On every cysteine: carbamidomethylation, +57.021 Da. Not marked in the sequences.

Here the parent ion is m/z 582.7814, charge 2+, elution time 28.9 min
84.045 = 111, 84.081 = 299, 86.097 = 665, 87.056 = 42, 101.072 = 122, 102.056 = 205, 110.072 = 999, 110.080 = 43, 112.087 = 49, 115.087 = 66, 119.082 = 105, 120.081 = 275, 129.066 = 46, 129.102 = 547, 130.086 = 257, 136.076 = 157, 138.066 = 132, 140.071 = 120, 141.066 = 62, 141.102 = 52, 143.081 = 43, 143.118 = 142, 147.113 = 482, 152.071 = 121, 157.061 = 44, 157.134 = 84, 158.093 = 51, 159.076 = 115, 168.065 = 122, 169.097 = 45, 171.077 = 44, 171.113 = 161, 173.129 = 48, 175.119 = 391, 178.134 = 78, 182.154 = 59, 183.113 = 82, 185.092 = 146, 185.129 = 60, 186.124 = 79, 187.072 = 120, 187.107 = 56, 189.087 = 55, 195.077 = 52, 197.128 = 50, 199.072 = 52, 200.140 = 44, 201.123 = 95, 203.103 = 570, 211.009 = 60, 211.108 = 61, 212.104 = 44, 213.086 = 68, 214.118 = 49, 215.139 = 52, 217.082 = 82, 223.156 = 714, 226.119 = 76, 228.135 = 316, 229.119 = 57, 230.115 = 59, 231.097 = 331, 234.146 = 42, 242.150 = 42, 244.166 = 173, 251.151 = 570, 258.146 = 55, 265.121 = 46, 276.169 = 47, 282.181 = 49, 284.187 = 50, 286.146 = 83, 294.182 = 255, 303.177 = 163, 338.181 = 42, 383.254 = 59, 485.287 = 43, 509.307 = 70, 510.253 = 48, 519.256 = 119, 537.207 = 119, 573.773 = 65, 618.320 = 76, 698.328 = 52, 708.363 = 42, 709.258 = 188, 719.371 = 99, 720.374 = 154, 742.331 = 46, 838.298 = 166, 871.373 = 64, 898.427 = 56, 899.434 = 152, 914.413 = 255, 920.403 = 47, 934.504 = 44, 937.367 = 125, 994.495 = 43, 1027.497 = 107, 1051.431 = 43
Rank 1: HLSESTSEFK
Est. probability: 0.99
Calculated mass: 1163.5459 Da | Error: +2.0 ppm | Share of listed intensity explained: 45% | Order taken from the database: S5-T6
Ions assigned:
84.045 → Imm-E-H2O
84.081 → Imm-K-NH3
86.097 → Imm-L/I
102.056 → Imm-E
110.072 → Imm-H
120.081 → Imm-F
129.102 → y1-H2O
130.086 → y1-NH3
147.113 → y1
223.156 → a2
251.151 → b2
276.169 → y2-H2O
294.182 → y2
338.181 → b3
510.253 → y4
573.773 → parent-H2O++
698.328 → y6
742.331 → b7
871.373 → b8
914.413 → y8
1027.497 → y9

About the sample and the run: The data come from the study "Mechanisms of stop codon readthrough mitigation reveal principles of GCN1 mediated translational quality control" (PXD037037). Species listed for the study: Caenorhabditis elegans and Homo sapiens. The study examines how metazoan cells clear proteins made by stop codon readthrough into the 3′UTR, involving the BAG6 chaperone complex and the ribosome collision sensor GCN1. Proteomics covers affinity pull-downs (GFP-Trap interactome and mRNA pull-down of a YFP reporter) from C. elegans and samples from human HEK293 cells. The proteins had been digested by trypsin. Precursors were fragmented using HCD; instrument: Q Exactive HF.